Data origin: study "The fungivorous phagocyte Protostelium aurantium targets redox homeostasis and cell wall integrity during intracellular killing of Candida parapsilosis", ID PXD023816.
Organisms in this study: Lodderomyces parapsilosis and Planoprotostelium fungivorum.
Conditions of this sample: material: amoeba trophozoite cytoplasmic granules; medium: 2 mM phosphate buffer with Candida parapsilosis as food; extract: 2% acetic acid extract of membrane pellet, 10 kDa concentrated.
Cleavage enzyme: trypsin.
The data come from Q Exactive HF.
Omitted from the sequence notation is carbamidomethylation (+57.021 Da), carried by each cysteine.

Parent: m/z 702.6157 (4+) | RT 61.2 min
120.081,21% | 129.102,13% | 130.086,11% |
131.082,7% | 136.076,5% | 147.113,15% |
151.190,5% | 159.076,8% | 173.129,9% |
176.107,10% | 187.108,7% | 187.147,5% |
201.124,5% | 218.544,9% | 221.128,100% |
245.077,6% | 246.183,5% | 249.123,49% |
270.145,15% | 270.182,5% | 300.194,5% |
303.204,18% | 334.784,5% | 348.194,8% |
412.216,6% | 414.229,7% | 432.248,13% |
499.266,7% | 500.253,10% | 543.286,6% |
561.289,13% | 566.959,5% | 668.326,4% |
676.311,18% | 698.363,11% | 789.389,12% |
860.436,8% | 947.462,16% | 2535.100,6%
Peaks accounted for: [(221.13, "a2"), (249.12, "b2"), (120.08, "Imm-F"), (303.20, "y3"), (676.31, "y6"), (947.46, "y9"), (147.11, "y1"), (129.10, "y1-H2O"), (432.25, "y4"), (561.29, "y5"), (789.39, "y7"), (698.36, "precursor-NH3++++"), (130.09, "y1-NH3"), (173.13, "internal TV-CO"), (860.44, "y8"), (348.19, "b3"), (159.08, "internal SA"), (131.08, "internal SA-CO"), (187.11, "internal VS"), (414.23, "y4-H2O"), (245.08, "internal DE"), (543.29, "y5-H2O"), (246.18, "y2"), (201.12, "internal TV")]
Rank 1: TFVSTVSAGTLAGLRGDQVSALDEEGVK, probable
PTMs: none
Bond coverage: 11 of 27
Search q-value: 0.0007
Source protein: Ice nucleation protein (PROFUN_00189, A0A2P6P0Y4)
Protein positions: 745-772
Neutral mass: 2806.434 Da